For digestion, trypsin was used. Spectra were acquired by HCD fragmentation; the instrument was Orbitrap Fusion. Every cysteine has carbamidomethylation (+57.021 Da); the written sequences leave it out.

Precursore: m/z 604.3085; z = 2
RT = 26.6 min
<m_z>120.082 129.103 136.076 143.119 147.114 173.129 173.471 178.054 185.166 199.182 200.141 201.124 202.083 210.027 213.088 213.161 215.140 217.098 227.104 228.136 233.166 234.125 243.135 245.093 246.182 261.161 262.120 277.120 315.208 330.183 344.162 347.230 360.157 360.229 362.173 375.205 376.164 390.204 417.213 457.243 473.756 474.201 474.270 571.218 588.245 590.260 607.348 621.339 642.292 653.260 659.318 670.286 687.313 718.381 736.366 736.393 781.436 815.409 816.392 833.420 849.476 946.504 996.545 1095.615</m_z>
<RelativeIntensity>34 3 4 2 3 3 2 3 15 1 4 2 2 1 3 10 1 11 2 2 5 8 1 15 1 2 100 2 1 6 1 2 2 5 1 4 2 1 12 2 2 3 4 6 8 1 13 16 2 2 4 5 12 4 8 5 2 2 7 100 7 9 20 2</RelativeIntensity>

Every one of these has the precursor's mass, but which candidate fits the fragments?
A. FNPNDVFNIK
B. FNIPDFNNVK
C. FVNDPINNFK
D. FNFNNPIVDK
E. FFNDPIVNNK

Best fit: B

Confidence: 99%
Marked peaks: 833.42 -> y7, 262.12 -> b2, 120.08 -> immonium F, 621.34 -> y5, 245.09 -> b2-NH3, 417.21 -> y7 2+, 687.31 -> internal-PDFNNV, 946.50 -> y8, 234.13 -> a2, 736.37 -> y6, 588.25 -> internal-PDFNN, 816.39 -> y7-NH3, 360.23 -> y3, 200.14 -> internal-NI-CO, 375.21 -> b3, 474.27 -> y4, 474.20 -> internal-PDFN, 129.10 -> y1-H2O, 213.09 -> internal-PD, 147.11 -> y1, 815.41 -> y7-H2O, 360.16 -> internal-PDF, 473.76 -> y8 2+, 228.14 -> internal-NI, 376.16 -> internal-FNN, 457.24 -> y4-NH3, 246.18 -> y2